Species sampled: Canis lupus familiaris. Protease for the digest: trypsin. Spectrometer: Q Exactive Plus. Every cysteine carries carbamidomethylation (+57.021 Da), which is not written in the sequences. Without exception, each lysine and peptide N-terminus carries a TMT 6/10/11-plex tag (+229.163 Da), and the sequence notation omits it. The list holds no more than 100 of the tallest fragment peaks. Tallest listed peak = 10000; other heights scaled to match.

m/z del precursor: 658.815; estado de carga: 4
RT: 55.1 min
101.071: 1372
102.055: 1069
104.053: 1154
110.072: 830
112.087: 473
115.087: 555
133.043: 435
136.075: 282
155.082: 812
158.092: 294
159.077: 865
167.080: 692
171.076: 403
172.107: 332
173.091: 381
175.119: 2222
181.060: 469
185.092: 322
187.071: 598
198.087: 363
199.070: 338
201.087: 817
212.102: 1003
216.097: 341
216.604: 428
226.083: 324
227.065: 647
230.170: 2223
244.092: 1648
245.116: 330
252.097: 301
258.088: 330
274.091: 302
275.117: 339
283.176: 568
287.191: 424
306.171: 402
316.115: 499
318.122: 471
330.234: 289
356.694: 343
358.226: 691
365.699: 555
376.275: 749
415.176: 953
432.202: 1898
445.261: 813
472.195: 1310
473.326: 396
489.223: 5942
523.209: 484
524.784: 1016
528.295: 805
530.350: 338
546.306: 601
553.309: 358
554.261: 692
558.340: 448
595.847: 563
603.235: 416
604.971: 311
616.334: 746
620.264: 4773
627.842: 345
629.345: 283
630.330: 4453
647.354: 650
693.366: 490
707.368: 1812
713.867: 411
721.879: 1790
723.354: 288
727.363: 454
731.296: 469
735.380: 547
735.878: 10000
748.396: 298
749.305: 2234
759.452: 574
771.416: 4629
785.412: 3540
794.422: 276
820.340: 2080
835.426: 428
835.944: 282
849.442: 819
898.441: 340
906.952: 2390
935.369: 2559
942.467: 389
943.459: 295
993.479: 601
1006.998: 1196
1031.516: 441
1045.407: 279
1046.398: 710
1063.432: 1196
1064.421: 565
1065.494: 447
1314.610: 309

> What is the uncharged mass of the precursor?
2631.231 Da, where the mass equals 4 times (m/z − 1.00728).

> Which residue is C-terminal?
Arginine, R.

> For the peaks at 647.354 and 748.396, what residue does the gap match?
The gap is 101.042, which matches threonine (T), residue mass 101.048.

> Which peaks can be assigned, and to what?
175.119 y1 +R, 432.202 y3 +PC, 216.604 y3²⁺, 489.223 y4 +G, 245.116 y4²⁺, 620.264 y5 +M, 749.305 y6 +E, 820.340 y7 +A, 935.369 y8 +D, 1063.432 y9 +Q, 287.191 b1 +G, 358.226 b2 +A, 445.261 b3 +S, 546.306 b4 +T, 647.354 b5 +T, 748.396 b6 +T, 835.426 b7 +S, 524.784 b9²⁺ +GR, 630.330 b11²⁺ +PN, 707.368 b13²⁺ +PG, 735.878 b14²⁺ +G, 785.412 b15²⁺ +V, 849.442 b16²⁺ +Q, 906.952 b17²⁺ +D, 942.467 b18²⁺ +A, 1006.998 b19²⁺ +E, 158.092 y1-NH3, 318.122 y2-NH3, 415.176 y3-NH3, 472.195 y4-NH3, 603.235 y5-NH3, 731.296 y6-H2O, 1045.407 y9-H2O, 1046.398 y9-NH3, 523.209 y9-H2O²⁺, 528.295 b4-H2O, 629.345 b5-H2O, 727.363 b14-NH3²⁺, 898.441 b17-NH3²⁺, 330.234 a2, 155.082 PG internal, 159.077 AS internal, 173.091 AE-CO internal, 187.071 DA internal, 201.087 AE internal, 212.102 PN internal, 216.097 QD-CO internal, 244.092 QD internal, 258.088 PC internal, 316.115 DAE internal, 101.071 Q immonium, 102.055 E immonium, 104.053 M immonium, 112.087 R-NH3 immonium, 133.043 C(cam) immonium, 230.170 cleaved tag

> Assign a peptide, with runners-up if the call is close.
GASTTTSGRPNPGGVQDAEMGPCR
Assignment confidence: 99%

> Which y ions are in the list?
y1, y3, y4, y5, y6, y7, y8 and y9.

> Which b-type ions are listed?
b1, b2, b3, b4, b5, b6, b7, b9, b11, b13, b14, b15, b16, b17, b18 and b19.